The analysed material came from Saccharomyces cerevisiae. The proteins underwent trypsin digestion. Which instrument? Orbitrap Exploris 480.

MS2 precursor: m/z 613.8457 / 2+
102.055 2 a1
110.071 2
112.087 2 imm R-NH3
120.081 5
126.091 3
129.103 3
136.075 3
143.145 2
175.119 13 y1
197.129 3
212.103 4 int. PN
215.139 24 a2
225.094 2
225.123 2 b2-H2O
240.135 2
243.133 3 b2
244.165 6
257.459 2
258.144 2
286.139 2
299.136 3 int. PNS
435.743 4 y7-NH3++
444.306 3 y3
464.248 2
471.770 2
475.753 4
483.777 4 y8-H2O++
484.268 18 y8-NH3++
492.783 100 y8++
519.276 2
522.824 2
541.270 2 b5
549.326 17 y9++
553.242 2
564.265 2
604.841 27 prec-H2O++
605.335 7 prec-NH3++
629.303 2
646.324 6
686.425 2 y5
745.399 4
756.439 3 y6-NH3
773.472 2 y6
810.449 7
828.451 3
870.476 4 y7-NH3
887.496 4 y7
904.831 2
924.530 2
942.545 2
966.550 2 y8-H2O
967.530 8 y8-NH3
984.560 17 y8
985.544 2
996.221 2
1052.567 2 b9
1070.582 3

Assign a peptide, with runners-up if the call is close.
EIPNSLEIRR
How sure: 99%